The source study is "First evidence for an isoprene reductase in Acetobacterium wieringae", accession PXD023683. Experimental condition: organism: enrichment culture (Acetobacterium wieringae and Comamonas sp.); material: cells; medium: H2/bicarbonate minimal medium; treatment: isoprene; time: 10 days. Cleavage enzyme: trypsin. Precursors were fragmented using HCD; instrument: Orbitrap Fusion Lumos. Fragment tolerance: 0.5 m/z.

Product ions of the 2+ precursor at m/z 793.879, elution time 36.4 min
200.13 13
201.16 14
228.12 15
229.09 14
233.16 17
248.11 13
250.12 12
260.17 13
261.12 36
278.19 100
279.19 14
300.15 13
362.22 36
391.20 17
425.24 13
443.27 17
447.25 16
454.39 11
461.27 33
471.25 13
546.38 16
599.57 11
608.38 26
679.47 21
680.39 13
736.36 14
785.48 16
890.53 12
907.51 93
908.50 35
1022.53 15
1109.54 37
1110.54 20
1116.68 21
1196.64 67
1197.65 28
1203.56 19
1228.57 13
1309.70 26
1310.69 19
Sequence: YNLSSDPMAFVTNK
Probability correct: 99%
Modified residues: none
Elemental formula: C70H107N17O23S
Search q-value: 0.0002
Observed mass: 1585.743 Da
Marked peaks: {"362.22": "y(3)", "461.27": "y(4)", "608.38": "y(5)", "679.47": "y(6)", "907.51": "y(8)", "454.39": "y(8)^2+", "1022.53": "y(9)", "1109.54": "y(10)", "1196.64": "y(11)", "1309.70": "y(12)", "278.19": "b(2)", "391.20": "b(3)", "443.27": "y(4)-H2O", "546.38": "y(10)-H2O^2+", "260.17": "b(2)-H2O", "250.12": "a(2)", "261.12": "y(2) or b(2)-NH3", "890.53": "y(8)-NH3 or b(8)-H2O", "1110.54": "y(10) isotope", "1197.65": "y(11) isotope", "1310.69": "y(12) isotope"}